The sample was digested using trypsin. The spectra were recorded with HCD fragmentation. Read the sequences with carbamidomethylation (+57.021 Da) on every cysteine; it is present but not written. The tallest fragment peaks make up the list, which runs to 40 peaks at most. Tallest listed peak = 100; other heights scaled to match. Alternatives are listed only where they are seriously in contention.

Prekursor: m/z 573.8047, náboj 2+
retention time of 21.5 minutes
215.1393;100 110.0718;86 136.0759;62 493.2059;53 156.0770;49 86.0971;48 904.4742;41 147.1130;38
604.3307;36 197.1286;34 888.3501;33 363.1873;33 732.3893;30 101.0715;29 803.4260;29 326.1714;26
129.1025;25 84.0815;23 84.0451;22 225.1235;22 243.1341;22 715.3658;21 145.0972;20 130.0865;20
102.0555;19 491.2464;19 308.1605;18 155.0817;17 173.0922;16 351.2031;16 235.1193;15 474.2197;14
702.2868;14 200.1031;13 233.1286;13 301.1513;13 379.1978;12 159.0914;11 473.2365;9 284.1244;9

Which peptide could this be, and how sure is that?
ELTAQLQSEK - secure

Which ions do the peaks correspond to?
[(84.0451, "imm E-H2O"), (84.0815, "imm K-NH3"), (86.0971, "imm L/I"), (101.0715, "imm Q"), (102.0555, "a1+"), (129.1025, "y1-H2O+"), (130.0865, "y1-NH3+"), (145.0972, "TA-CO internal"), (147.1130, "y1+"), (155.0817, "TA-H2O internal"), (173.0922, "TA internal"), (200.1031, "AQ internal"), (215.1393, "a2+"), (225.1235, "b2-H2O+"), (243.1341, "b2+"), (301.1513, "TAQ internal"), (326.1714, "b3-H2O+"), (363.1873, "y3+"), (473.2365, "y4-H2O+"), (474.2197, "y4-NH3+"), (491.2464, "y4+"), (604.3307, "y5+"), (715.3658, "y6-NH3+"), (732.3893, "y6+"), (803.4260, "y7+"), (904.4742, "y8+")]

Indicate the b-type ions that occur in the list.
b2.

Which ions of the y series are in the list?
y1, y3, y4, y5, y6, y7 and y8.

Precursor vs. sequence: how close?
Error in ppm: +1.8 (calculated m/z 573.8037).

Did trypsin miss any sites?
Zero.